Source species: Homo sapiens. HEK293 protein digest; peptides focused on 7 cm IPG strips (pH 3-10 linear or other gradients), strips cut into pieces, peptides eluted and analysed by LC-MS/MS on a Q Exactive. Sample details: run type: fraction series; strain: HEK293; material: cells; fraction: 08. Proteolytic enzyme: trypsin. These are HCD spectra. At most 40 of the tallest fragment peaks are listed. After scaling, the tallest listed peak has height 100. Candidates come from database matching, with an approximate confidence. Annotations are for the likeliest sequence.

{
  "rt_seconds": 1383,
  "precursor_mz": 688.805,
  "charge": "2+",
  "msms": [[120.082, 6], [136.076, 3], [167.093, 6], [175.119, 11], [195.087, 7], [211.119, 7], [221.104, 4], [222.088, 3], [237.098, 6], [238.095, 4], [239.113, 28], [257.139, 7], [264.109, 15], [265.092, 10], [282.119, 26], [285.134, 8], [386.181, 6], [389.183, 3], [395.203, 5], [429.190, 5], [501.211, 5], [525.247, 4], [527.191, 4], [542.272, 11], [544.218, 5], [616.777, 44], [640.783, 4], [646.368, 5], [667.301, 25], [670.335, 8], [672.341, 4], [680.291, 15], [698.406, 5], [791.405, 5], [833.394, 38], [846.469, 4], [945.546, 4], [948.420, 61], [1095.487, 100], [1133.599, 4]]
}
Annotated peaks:
y1+ +R: 175.119
y3+ +GY: 395.203
y4+ +F: 542.272
y5+ +Q: 670.335
y6+ +Y: 833.394
y7+ +D: 948.420
y8+ +F: 1095.487
y9++ +H: 616.777
b2+ +(carb)-TH: 282.119
b3+ +F: 429.190
b4+ +D: 544.218
y4-NH3+: 525.247
b2-H2O+: 264.109
precursor-NH3++: 680.291
internal HF-CO: 257.139
internal HF: 285.134
imm(F): 120.082
imm(Y): 136.076
Proposed peptide: (carb)-THFDYQFGYR [0.99]
Mods: carbamylation on the N-terminus
Chemical formula: C64H81N17O18
Calculated mass: 1375.5945 Da
Intensity explained: 71%
Cleavages seen: 8 of 9
Organism: Homo sapiens